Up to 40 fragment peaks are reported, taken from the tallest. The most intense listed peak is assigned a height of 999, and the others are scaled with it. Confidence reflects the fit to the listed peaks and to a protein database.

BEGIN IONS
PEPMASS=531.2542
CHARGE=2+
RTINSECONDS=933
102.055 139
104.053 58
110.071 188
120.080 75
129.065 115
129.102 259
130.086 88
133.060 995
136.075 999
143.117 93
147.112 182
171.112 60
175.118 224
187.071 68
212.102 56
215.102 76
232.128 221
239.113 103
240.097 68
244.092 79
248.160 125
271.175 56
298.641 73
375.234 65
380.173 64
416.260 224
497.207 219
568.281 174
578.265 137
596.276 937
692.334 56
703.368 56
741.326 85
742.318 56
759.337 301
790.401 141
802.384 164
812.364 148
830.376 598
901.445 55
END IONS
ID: HTGSNVYAVN (confidence 0.99)
Formula: C45H68N14O16; Intensity explained: 72%; From protein: Filamin-A-like (LOC116305872, A0A6P8IWE9); Location: 2885-2894; Cleavage: one end was not made by the enzyme
Peak annotations: 110.071 is Imm-H, 133.060 is y1, 136.075 is Imm-Y, 143.117 is internal-AV-CO, 171.112 is internal-AV, 215.102 is y2-NH3, 232.128 is y2, 239.113 is b2, 298.641 is b6++, 380.173 is b7++, 497.207 is b5, 568.281 is a6, 578.265 is b6-H2O, 596.276 is b6, 741.326 is b7-H2O, 742.318 is b7-NH3, 759.337 is b7, 802.384 is a8, 812.364 is b8-H2O, 830.376 is b8

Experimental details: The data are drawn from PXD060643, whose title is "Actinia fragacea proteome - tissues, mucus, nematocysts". Organism(s): Actinia fragacea. The sample: extract: SDT buffer protein extract, trypsin digest. For digestion, trypsin was used. The spectra were recorded on Q Exactive HF.